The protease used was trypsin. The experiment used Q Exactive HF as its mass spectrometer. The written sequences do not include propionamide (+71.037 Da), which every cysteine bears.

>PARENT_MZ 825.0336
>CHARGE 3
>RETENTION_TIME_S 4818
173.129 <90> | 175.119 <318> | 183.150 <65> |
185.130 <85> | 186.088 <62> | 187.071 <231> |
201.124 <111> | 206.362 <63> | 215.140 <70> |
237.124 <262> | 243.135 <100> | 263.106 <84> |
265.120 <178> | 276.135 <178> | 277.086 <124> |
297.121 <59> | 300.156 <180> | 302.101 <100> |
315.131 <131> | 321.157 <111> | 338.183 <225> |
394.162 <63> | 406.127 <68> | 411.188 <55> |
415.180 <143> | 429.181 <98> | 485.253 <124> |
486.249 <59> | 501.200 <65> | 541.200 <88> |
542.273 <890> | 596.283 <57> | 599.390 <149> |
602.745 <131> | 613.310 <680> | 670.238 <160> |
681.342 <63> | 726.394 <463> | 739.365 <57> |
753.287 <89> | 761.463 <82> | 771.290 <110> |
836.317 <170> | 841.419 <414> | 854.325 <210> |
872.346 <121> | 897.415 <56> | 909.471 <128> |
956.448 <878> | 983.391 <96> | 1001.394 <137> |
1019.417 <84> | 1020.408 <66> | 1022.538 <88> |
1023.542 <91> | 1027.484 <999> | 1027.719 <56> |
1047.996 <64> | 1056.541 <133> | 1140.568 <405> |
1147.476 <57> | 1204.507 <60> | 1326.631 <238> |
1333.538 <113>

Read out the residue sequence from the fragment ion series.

The neutral mass is 2472.079 Da for the 3+ precursor at m/z 825.0336.

y series, C-terminal end first, starting from the mass of water plus a proton (19.018):
y1 175.119: +156.101 = R
y2 338.183: +163.064 = Y
y3 485.253: +147.070 = F
y4 542.273: +57.020 = G
y5 613.310: +71.037 = A
y6 726.394: +113.084 = L/I
y7 841.419: +115.025 = D
y8 956.448: +115.029 = D
y9 1027.484: +71.036 = A
y10 1140.568: +113.084 = L/I
y 1326.631: +186.063 = a gap consistent with W, or A + D, or E + G
Final y -> MH+: 1146.46 = an unread stretch

b ions: N-terminus first, starting mass one proton (1.007):
b2 265.120: +264.113 = a gap consistent with T + Y
b3 394.162: +129.042 = E
b4 541.200: +147.038 = M(+15.99)
b5 670.238: +129.038 = E
b6 771.290: +101.052 = T
b7 872.346: +101.056 = T
b8 1019.417: +147.071 = F
b9 1147.476: +128.059 = Q
b 1333.538: +186.062 = a gap consistent with W, or A + D, or E + G

So far the sequence reads [264.113 Da]EM[Oxidation]ETTFQ[186.062 Da]LADDLAGFYR, with masses in place of the unread parts. Mass does not tell L from I, so L stands for either.

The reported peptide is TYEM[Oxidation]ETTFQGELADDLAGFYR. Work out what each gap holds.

- TY: calculated 264.111, observed 264.113
- GE: calculated 186.064, observed 186.062
Whole peptide: calculated 2472.079 Da, measured 2472.079.

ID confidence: 99%
Identified fragments:
ion	m/z
y1 +R	175.12
y2 +Y	338.18
y3 +F	485.25
y4 +G	542.27
y5 +A	613.31
y6 +L	726.39
y7 +D	841.42
y8 +D	956.45
y9 +A	1027.48
y10 +L	1140.57
y12 +GE	1326.63
b2 +TY	265.12
b3 +E	394.16
b4 +M[Oxidation]	541.20
b5 +E	670.24
b6 +T	771.29
b7 +T	872.35
b8 +F	1019.42
b9 +Q	1147.48
b11 +GE	1333.54
y2-NH3	321.16
y5-NH3	596.28
b6-H2O	753.29
b7-H2O	854.33
b8-H2O	1001.39
a2	237.12
int. LA	185.13
int. QG	186.09
int. GE	187.07
int. EL-CO	215.14
int. EL	243.14
int. FQ	276.14
int. EM[Oxidation]	277.09
int. QGE-H2O	297.12
int. GEL	300.16
int. ADD	302.10
int. QGE	315.13
int. EM[Oxidation]E	406.13
int. LADD	415.18